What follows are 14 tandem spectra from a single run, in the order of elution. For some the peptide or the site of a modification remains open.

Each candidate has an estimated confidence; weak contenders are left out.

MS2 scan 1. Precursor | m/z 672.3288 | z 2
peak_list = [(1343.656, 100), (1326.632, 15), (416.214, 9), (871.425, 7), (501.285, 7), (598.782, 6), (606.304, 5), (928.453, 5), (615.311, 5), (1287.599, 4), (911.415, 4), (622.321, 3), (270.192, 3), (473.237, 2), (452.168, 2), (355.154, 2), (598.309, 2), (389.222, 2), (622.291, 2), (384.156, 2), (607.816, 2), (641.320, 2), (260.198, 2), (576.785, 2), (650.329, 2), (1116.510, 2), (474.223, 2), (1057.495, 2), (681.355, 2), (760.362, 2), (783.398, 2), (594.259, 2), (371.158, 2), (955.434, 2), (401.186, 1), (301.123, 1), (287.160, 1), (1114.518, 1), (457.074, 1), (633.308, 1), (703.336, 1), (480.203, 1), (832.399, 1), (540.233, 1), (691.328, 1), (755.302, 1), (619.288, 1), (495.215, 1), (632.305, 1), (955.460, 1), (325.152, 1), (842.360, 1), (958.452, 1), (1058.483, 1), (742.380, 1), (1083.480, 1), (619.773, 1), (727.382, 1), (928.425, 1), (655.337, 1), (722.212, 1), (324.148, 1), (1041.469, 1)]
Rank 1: TKGEPAAANDAK[Carbamidomethyl]N
Confidence: less likely
Annotation: 389.222 y3 | 416.214 b4 | 606.304 b12++ | 655.337 b7 | 760.362 y7 | 911.415 y9-NH3 | 928.453 y9 | 955.460 b10 | 1057.495 y10 | 1114.518 y11 | 1343.656 precursor

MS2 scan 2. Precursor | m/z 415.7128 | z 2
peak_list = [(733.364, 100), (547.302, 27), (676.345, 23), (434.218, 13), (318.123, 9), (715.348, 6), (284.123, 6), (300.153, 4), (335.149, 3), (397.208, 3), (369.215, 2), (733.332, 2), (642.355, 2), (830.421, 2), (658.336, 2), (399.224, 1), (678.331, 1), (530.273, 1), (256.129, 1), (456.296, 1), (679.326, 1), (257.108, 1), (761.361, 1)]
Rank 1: PGEIVC[Carbamidomethyl]R
Confidence: almost certain
Annotation: 256.129 a3 | 284.123 b3 | 300.153 int(GEI) | 318.123 y2-NH3 | 335.149 y2 | 369.215 a4 | 397.208 b4 | 399.224 int(GEIV) | 434.218 y3 | 530.273 y4-NH3 | 547.302 y4 | 658.336 y5-H2O | 676.345 y5 | 715.348 y6-H2O | 733.364 y6 | 830.421 precursor

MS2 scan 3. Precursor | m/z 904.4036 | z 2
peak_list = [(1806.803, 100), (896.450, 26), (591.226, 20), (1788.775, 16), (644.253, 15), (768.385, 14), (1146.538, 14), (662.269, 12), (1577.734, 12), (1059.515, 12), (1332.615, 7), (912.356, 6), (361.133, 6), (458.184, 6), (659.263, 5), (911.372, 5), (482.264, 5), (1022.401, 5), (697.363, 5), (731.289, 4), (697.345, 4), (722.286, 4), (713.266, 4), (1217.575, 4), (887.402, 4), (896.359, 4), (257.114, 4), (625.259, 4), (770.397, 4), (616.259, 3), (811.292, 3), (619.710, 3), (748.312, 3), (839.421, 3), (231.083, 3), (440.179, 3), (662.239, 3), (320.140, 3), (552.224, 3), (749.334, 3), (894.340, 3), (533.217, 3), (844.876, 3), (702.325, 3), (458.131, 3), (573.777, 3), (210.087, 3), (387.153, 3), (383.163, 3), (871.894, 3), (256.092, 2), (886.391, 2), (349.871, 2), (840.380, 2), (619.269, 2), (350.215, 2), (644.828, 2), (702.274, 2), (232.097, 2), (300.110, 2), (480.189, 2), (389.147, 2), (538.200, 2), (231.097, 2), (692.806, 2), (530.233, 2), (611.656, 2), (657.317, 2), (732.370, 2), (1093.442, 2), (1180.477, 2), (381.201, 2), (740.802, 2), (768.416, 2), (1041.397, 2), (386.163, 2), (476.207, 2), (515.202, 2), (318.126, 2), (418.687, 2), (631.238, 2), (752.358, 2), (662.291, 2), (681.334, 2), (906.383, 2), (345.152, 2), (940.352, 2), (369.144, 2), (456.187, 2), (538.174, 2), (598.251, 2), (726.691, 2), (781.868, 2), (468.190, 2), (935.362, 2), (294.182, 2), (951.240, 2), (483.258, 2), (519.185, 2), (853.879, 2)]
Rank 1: TESSAN[Deamidated]ASYGAASQTSFK
Confidence: almost certain
Annotation: 231.097 b2 | 294.182 y2 | 318.126 b3 | 361.133 int(SSAN[Deamidated]) | 387.153 b4-H2O | 458.184 b5-H2O | 476.207 b5 | 482.264 y4 | 573.777 y11++ | 591.226 b6 | 644.253 b7-H2O | 662.269 b7 | 697.345 y6 | 702.325 y14++ | 731.289 b8-H2O | 768.385 y7 | 839.421 y8 | 844.876 y17-H2O++ | 853.879 y17++ | 894.340 b9-H2O | 896.450 y9 | 912.356 b9 | 1022.401 b11-H2O | 1059.515 y10 | 1093.442 b12-H2O | 1146.538 y11 | 1180.477 b13-H2O | 1217.575 y12 | 1332.615 y13 | 1577.734 y16

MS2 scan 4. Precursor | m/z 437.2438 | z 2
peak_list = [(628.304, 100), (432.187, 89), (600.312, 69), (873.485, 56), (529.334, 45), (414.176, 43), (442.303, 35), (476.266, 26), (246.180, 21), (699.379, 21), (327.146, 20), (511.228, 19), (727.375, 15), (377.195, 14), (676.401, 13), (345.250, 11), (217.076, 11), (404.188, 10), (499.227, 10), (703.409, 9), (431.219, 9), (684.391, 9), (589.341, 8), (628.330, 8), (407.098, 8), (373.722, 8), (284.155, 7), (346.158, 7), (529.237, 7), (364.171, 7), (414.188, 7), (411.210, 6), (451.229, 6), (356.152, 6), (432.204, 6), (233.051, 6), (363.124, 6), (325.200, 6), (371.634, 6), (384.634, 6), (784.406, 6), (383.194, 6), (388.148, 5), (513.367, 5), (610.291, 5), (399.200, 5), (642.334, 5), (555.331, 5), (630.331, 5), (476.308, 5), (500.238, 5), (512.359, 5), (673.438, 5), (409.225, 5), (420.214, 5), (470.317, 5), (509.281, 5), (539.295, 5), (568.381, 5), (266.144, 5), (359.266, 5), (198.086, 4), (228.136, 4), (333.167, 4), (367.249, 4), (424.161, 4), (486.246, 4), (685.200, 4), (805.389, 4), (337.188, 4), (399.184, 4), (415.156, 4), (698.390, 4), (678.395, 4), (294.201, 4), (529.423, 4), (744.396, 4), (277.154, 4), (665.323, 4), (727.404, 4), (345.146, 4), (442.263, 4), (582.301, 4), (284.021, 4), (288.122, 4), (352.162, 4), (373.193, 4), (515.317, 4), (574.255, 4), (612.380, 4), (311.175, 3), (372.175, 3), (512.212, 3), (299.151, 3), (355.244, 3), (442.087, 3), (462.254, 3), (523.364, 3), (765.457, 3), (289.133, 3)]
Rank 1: QS[Dehydrated]FSPVVK
Confidence: highly likely
Annotation: 198.086 b2 | 246.180 y2 | 327.146 b3-H2O | 345.250 y3 | 414.176 b4-H2O | 415.156 b4-NH3 | 432.187 b4 | 442.303 y4 | 511.228 b5-H2O | 512.212 b5-NH3 | 529.237 b5 | 529.334 y5 | 600.312 a6 | 610.291 b6-H2O | 628.304 b6 | 676.401 y6 | 699.379 a7 | 727.375 b7 | 727.404 y7-H2O | 873.485 precursor

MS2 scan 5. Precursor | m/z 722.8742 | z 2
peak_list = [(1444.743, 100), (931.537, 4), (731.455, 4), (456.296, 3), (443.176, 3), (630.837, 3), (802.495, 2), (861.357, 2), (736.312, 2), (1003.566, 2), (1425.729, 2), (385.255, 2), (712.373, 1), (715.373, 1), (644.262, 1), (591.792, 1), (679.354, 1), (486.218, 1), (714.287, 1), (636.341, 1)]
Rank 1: SPEEAEAFKAPIR
Confidence: almost certain
Annotation: 385.255 y3 | 443.176 b4 | 456.296 y4 | 486.218 b9-H2O++ | 630.837 y11++ | 679.354 y12++ | 714.287 b7 | 731.455 y6 | 802.495 y7 | 861.357 b8 | 931.537 y8 | 1444.743 precursor

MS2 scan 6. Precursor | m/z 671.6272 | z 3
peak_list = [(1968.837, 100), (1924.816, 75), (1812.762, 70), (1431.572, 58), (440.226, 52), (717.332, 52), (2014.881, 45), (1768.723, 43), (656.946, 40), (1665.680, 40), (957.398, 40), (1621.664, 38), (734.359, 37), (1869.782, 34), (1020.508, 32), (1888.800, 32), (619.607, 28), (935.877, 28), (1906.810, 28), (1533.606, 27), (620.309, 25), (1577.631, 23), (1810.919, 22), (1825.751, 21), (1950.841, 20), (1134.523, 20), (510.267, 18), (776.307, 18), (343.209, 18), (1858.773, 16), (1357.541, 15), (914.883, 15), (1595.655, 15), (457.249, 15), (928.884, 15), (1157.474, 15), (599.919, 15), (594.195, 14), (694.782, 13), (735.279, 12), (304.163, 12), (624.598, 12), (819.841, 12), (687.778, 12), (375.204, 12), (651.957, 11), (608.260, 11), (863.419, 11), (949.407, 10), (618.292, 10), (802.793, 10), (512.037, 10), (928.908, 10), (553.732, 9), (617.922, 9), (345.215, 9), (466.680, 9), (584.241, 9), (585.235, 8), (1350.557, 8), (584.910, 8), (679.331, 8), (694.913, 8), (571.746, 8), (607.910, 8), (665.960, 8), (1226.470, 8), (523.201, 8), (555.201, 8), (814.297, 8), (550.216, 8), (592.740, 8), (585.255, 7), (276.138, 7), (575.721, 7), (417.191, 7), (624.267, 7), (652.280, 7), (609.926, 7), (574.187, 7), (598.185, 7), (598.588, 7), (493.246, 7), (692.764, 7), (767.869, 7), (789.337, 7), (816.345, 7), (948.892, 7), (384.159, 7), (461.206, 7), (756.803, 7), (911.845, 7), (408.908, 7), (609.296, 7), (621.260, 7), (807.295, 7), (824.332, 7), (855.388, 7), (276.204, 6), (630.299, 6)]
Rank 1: VGFAYTDTDRENYNPAR plus an aluminium ion in place of three protons (+23.958 Da), site not determined
Confidence: highly likely
Annotation: 304.163 b3 | 343.209 y3 | 375.204 b4 | 440.226 y4-NH3 | 457.249 y4 | 609.296 y10-H2O++ | 618.292 y10++ | 620.309 y5 | 665.960 precursor-NH3+++ | 687.778 y11++ | 717.332 y6-NH3 | 734.359 y6 | 819.841 y13++ | 928.884 y15++ | 948.892 y16-NH3++ | 957.398 y16++ | 1134.523 y9 | 1357.541 y11-NH3 | 1621.664 y13-NH3

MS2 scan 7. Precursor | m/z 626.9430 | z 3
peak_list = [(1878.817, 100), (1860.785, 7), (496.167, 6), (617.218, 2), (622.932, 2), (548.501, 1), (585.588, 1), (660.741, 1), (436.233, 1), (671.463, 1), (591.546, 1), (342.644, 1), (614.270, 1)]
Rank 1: SQTFSTADDNQSAVTIR, carrying a calcium ion in place of two protons (+37.947 Da) at an undetermined site
Confidence: about even
Annotation: 436.233 y8-NH3++ | 614.270 y11++ | 1878.817 precursor

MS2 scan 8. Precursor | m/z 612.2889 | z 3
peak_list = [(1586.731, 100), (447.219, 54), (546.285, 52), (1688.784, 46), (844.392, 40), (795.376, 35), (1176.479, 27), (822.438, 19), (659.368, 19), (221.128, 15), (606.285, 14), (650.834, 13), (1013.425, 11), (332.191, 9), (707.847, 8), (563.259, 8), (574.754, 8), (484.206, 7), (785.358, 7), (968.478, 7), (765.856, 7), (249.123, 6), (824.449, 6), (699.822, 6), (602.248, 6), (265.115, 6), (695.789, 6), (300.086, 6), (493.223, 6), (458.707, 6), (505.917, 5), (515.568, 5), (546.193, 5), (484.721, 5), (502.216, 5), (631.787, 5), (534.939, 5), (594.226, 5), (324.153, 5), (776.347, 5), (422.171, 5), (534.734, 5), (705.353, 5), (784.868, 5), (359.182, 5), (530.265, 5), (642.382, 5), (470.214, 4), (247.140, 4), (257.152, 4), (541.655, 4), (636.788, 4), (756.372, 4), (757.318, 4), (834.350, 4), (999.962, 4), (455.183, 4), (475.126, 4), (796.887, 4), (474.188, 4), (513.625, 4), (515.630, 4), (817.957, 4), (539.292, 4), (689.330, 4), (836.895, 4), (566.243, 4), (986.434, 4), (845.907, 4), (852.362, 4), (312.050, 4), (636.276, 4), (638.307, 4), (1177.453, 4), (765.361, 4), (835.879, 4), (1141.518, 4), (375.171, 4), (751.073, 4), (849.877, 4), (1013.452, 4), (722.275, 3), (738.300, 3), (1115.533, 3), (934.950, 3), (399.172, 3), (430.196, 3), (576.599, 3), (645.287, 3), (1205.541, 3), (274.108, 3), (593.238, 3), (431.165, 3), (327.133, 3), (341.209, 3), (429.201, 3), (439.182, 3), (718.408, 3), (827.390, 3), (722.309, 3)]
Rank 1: FTGDDGKEYYLVN[Deamidated]GQK
Confidence: almost certain
Annotation: 221.128 a2 | 249.123 b2 | 327.133 int(YY) | 332.191 y3 | 430.196 y4-NH3 | 447.219 y4 | 546.285 y5 | 606.285 precursor-H2O+++ | 636.276 b11-H2O++ | 645.287 b11++ | 659.368 y6 | 707.847 y12++ | 765.361 y13++ | 765.856 y13++ M+1 | 784.868 y14-H2O++ | 785.358 y14-NH3++ | 822.438 y7 | 835.879 b15-H2O++ | 844.392 y15++ | 968.478 y8-NH3 | 1013.425 b9 | 1176.479 b10 | 1586.731 y14

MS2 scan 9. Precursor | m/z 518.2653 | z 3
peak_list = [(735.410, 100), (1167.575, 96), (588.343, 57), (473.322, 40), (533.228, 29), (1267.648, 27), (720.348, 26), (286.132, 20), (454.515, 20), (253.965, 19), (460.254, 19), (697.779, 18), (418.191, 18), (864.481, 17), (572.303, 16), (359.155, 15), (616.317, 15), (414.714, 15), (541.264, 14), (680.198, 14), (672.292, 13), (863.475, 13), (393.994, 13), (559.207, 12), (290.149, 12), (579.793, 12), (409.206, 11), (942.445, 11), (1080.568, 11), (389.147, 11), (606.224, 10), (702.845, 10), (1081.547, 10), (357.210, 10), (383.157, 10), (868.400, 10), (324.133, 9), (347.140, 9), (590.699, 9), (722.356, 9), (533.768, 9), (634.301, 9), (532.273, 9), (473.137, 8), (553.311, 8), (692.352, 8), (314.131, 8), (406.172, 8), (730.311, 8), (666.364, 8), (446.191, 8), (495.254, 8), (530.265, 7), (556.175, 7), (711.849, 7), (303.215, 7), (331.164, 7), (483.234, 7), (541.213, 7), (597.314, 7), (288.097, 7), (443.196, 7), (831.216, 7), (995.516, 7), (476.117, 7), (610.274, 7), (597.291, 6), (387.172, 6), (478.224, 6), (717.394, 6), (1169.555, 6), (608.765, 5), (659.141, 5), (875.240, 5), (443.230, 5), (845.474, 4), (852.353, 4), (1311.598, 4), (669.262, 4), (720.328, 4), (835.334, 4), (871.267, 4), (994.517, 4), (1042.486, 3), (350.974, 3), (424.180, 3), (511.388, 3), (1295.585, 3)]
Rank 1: LGDVSSMQFN[Deamidated]GLRK
Confidence: almost certain
Annotation: 303.215 y2 | 347.140 int(SMQ) | 359.155 int(GDVS) | 473.322 y4 | 532.273 y9-H2O++ | 541.264 b6-H2O | 588.343 y5 | 672.292 b7-H2O | 711.849 y13-NH3++ | 720.348 y13++ | 735.410 y6 | 863.475 y7 | 994.517 y8 | 1081.547 y9 | 1267.648 y11

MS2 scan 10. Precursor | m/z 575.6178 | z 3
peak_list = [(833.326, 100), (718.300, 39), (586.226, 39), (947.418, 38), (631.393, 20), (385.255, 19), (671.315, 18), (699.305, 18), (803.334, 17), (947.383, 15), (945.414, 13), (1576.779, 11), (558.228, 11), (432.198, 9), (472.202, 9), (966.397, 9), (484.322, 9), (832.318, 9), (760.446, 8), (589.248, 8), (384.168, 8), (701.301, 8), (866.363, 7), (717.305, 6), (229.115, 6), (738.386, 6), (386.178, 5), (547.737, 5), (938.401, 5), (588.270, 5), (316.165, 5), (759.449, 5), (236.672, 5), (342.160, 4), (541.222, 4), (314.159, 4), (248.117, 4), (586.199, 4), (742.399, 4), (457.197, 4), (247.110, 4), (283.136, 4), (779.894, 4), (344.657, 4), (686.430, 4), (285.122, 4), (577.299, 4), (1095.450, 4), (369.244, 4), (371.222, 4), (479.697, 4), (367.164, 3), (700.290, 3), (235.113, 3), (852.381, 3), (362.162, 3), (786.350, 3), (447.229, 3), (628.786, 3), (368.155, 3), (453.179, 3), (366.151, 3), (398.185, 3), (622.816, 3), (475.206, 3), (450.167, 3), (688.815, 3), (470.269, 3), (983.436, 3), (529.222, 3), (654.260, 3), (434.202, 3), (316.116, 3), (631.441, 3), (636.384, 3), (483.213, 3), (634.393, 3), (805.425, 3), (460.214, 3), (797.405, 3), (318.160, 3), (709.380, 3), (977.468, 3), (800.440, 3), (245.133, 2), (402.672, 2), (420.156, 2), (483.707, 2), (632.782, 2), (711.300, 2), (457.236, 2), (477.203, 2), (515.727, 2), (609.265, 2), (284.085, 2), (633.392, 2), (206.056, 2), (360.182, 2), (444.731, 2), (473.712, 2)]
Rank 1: MDDRTPSYQFVPIR
Confidence: more likely than not
Annotation: 385.255 y3 | 483.707 b8++ | 484.322 y4 | 547.737 b9++ | 631.393 y5 | 759.449 y6 | 797.405 y13++ | 803.334 b7 | 938.401 a8 | 966.397 b8 | 1576.779 y13-NH3

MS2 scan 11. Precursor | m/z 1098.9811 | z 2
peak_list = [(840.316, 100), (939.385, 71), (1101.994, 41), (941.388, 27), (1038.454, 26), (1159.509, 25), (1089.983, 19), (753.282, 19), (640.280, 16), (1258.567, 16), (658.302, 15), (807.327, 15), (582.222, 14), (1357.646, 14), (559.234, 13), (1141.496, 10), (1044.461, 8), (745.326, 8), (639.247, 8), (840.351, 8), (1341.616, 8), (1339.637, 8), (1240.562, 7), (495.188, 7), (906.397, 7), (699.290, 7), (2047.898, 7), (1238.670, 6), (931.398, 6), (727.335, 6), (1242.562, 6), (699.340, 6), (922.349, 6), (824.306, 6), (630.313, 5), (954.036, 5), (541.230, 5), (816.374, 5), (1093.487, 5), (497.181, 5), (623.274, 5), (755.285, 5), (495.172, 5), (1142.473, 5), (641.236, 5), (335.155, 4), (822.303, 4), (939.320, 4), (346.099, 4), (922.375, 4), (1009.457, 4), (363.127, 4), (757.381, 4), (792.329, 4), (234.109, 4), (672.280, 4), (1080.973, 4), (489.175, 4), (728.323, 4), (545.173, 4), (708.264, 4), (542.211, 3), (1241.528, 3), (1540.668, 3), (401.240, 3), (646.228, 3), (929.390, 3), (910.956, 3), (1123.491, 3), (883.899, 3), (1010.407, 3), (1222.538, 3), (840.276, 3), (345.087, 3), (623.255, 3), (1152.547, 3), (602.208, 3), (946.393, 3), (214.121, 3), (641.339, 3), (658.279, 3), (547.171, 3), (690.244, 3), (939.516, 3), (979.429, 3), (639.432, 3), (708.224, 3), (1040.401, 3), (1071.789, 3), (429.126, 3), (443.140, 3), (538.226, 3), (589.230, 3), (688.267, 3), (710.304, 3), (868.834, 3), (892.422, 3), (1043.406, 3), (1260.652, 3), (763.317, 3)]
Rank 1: VNDDTLSADDLVVSNGSC[Carbamidomethyl]TTN
Confidence: almost certain
Annotation: 214.121 b2 | 234.109 y2 | 335.155 y3 | 495.188 y4 | 582.222 y5 | 630.313 a6 | 639.247 y6 | 658.302 b6 | 727.335 b7-H2O | 745.326 b7 | 753.282 y7 | 816.374 b8 | 822.303 y8-H2O | 840.316 y8 | 922.349 y9-NH3 | 931.398 b9 | 939.385 y9 | 1038.454 y10 | 1089.983 precursor-H2O++ | 1141.496 b11-H2O | 1142.473 b11-NH3 | 1159.509 b11 | 1240.562 b12-H2O | 1258.567 b12 | 1339.637 b13-H2O | 1357.646 b13 | 2047.898 b20-NH3

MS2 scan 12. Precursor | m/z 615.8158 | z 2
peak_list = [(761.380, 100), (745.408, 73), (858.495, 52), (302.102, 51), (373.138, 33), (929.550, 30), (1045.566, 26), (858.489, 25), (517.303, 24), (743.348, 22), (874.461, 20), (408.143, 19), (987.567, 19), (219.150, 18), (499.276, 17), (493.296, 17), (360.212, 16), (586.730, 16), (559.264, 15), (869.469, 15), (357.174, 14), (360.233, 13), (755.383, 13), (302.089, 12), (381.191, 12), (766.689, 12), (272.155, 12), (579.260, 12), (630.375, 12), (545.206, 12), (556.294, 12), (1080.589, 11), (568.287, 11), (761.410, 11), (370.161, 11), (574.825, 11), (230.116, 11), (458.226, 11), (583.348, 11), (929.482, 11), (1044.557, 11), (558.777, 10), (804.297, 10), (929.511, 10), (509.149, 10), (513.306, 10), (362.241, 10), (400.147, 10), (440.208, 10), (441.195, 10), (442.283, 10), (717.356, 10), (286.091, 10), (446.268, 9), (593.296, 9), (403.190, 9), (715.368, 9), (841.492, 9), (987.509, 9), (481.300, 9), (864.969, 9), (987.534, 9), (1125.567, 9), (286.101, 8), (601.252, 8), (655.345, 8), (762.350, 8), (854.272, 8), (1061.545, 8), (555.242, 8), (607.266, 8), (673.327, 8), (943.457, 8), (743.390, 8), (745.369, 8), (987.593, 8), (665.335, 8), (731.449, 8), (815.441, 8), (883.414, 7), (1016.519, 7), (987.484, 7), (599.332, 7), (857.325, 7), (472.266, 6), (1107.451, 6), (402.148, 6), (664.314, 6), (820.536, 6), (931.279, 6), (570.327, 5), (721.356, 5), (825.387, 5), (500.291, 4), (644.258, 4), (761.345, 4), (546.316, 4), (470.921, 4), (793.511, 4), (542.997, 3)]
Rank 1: DADALN[Deamidated]LAGIEK
Confidence: almost certain
Annotation: 302.102 b3 | 373.138 b4 | 446.268 y4 | 517.303 y5 | 601.252 b6 | 630.375 y6 | 745.408 y7 | 858.495 y8 | 929.550 y9 | 1044.557 y10

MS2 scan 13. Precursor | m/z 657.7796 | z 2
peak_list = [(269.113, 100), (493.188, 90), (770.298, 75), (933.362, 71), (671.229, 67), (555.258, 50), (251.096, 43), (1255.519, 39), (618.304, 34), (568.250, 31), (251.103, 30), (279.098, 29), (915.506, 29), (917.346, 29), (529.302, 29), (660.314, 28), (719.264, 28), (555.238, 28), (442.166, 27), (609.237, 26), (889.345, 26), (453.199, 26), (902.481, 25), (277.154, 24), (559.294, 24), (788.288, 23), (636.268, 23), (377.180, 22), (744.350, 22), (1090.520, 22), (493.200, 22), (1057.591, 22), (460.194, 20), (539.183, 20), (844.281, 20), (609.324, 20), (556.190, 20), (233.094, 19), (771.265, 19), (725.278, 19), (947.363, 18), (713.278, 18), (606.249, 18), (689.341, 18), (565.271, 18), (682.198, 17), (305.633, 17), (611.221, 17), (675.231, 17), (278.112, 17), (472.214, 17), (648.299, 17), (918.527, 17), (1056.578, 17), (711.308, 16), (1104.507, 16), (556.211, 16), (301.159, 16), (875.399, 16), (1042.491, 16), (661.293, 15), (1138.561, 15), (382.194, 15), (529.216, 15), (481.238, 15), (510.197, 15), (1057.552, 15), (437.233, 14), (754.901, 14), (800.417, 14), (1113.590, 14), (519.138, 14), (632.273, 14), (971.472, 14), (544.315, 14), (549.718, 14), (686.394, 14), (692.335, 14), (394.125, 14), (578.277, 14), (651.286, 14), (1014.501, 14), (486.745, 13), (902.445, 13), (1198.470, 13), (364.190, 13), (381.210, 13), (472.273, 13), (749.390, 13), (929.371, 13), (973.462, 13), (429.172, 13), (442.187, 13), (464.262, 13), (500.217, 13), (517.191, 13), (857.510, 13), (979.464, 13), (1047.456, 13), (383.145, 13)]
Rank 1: VDYDYNYLSY
Confidence: about even
Annotation: 251.103 y2-H2O | 269.113 y2 | 364.190 y3-H2O | 382.194 y3 | 493.188 b4 | 770.298 b6 | 933.362 b7 | 1198.470 y9-NH3

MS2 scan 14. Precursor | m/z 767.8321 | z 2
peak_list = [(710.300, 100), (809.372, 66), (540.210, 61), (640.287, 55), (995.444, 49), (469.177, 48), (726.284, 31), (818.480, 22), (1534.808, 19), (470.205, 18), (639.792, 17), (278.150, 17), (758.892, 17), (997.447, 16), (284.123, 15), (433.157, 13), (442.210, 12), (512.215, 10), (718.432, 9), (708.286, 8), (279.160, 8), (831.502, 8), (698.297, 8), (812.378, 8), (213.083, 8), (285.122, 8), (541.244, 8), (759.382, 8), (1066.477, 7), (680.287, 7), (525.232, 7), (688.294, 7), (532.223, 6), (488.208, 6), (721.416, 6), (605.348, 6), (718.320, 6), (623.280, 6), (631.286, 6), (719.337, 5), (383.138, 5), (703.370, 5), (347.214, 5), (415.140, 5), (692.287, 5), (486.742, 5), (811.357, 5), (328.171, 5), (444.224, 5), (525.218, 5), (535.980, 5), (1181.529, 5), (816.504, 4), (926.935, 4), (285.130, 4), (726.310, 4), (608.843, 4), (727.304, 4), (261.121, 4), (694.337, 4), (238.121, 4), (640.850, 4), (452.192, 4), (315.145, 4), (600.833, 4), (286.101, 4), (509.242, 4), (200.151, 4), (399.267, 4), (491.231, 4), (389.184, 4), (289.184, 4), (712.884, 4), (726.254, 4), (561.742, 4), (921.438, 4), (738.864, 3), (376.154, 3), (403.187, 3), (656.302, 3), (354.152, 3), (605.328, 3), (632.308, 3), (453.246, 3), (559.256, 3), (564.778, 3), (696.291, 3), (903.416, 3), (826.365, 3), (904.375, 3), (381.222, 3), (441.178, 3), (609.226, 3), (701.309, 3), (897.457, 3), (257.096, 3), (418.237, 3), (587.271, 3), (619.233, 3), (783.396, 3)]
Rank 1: C[Pyro-carbamidomethyl]LPDAWVSDTEMK
Confidence: more likely than not
Annotation: 257.096 b2 | 278.150 y2 | 284.123 int(PDA) | 354.152 b3 | 389.184 y3-H2O | 433.157 int(SDTE) | 441.178 a4 | 444.224 int(AWVS) | 469.177 b4 | 470.205 int(PDAW) | 512.215 a5 | 525.232 y9-NH3++ | 540.210 b5 | 623.280 y5 | 631.286 y11-NH3++ | 639.792 y11++ | 656.302 int(PDAWVS) | 692.287 y6-H2O | 698.297 a6 | 708.286 b6-H2O | 710.300 y6 | 726.284 b6 | 809.372 y7 | 995.444 y8 | 1066.477 y9 | 1181.529 y10

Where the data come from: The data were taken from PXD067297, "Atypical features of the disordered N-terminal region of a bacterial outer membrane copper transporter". The sample derives from Caulobacter vibrioides NA1000. The sample: strain: NA1000; medium: PYE. Enzymatic digestion was performed using trypsin. The experiment used timsTOF Pro as its mass spectrometer.